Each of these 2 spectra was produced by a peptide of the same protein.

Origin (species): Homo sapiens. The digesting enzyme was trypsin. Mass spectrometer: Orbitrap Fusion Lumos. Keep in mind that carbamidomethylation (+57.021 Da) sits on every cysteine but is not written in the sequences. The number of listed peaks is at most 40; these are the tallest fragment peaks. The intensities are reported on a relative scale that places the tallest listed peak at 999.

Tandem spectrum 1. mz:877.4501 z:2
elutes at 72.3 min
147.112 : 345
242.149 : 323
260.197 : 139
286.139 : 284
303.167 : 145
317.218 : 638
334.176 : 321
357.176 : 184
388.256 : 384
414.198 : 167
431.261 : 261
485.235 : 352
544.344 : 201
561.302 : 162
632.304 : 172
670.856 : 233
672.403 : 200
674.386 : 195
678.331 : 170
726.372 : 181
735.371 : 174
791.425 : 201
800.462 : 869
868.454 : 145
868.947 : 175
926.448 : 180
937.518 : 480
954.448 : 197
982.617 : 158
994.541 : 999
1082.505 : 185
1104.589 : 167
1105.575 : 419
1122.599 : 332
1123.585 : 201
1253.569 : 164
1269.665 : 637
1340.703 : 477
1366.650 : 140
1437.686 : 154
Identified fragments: 147.112 is y1; 242.149 is int(LQ); 260.197 is y2; 286.139 is b3; 317.218 is y3; 357.176 is int(DLQ); 388.256 is y4; 414.198 is b4; 485.235 is b5; 632.304 is b6; 670.856 is y14++; 672.403 is y7; 726.372 is y15-NH3++; 791.425 is y16++; 800.462 is y9; 868.454 is prec-H2O++; 868.947 is prec-NH3++; 926.448 is a9; 937.518 is y10; 954.448 is b9; 994.541 is y11; 1082.505 is b11; 1105.575 is y12-NH3; 1122.599 is y12; 1253.569 is b13; 1269.665 is y13; 1340.703 is y14; 1366.650 is b14; 1437.686 is b15
Interpretation: GDLQAFQGHGAGNLAGLK (confidence 0.99)

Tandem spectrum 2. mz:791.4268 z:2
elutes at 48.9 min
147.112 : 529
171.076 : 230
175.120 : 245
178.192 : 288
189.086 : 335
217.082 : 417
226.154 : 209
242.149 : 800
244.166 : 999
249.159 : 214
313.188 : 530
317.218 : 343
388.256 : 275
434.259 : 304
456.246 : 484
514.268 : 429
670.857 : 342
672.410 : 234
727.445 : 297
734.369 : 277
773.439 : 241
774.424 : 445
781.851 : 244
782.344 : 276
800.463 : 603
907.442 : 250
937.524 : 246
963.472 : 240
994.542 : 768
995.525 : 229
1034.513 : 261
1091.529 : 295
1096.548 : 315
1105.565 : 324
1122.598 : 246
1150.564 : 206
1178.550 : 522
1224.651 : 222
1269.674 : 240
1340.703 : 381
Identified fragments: 147.112 is y1; 242.149 is b2; 313.188 is b3; 317.218 is y3; 388.256 is y4; 670.857 is y14++; 672.410 is y7; 800.463 is y9; 937.524 is y10; 994.542 is y11; 1105.565 is y12-NH3; 1122.598 is y12; 1269.674 is y13; 1340.703 is y14
Interpretation: LQAFQGHGAGNLAGLK (confidence 0.99)

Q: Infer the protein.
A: Amino acid transporter heavy chain SLC3A2 (SLC3A2, P08195).

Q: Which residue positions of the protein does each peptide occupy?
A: GDLQAFQGHGAGNLAGLK (228-245), LQAFQGHGAGNLAGLK (230-245).

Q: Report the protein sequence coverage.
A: Coverage = 18/630 residues = 3%.